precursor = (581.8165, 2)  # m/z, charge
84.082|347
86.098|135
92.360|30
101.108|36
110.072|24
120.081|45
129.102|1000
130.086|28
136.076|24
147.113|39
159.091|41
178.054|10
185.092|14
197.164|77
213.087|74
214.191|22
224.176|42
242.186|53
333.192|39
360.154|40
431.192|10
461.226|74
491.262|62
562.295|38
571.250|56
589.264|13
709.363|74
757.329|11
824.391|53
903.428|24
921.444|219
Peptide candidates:
1) KIPDFAGTWK | very strong, 99%
Modifications: none
Chemical formula: C56H83N13O14
Calculated mass: 1161.6182 Da
Share of listed intensity explained: 88%
Cleavages seen: 7 of 9
Order not fixed by the main ion series: K1-I2, G7-T8
Ions assigned:
| m/z | ion |
|---|---|
| 84.082 | K-17 immonium |
| 86.098 | L/I immonium |
| 101.108 | a1 |
| 120.081 | F immonium |
| 129.102 | y1-18 |
| 130.086 | y1-17 |
| 147.113 | y1 |
| 159.091 | W immonium |
| 214.191 | a2 |
| 224.176 | b2-18 |
| 242.186 | b2 |
| 333.192 | y2 |
| 360.154 | int. PDF |
| 431.192 | int. PDFA |
| 461.226 | y8^2 |
| 491.262 | y4 |
| 562.295 | y5 |
| 589.264 | int. PDFAGT |
| 709.363 | y6 |
| 824.391 | y7 |
| 903.428 | y8-18 |
| 921.444 | y8 |

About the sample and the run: This one is from Salmo salar. Sample details: material: skin mucus; time: 7 weeks of feeding. Enzyme used for proteolysis: trypsin. The instrument in this experiment was Q Exactive; ions were fragmented by HCD.